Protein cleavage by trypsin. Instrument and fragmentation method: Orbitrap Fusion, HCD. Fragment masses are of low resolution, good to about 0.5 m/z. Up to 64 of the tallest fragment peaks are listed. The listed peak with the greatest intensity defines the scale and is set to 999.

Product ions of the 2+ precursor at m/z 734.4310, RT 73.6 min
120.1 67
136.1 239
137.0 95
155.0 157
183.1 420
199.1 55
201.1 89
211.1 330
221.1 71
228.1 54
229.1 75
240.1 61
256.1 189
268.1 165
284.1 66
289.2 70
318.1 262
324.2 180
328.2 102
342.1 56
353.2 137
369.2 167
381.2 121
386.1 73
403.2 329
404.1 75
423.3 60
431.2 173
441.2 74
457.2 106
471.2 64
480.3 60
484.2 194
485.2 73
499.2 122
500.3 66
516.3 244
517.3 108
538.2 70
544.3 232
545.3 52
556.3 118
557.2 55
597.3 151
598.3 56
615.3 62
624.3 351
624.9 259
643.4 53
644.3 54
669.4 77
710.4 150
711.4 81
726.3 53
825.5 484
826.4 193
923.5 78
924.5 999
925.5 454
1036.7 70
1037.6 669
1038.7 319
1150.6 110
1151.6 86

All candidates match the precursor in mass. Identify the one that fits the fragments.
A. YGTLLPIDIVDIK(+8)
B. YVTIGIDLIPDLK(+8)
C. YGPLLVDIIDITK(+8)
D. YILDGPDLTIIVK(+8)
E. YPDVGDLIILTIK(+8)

Option C, YGPLLVDIIDITK(+8).

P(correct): 99%
Fragment annotation:
924.5: y8
1037.6: y9
825.5: y7
925.5: y8 M+1
624.3: y11^2
403.2: a4
1038.7: y9 M+1
318.1: b3
516.3: a5
544.3: b5
484.2: y4
826.4: y7 M+1
256.1: y2
431.2: b4
369.2: y3
155.0: y1
597.3: y5
710.4: y6
1150.6: y10
1151.6: y10 M+1
711.4: y6 M+1
485.2: y4 M+1
221.1: b2
598.3: y5 M+1
643.4: b6
545.3: b5 M+1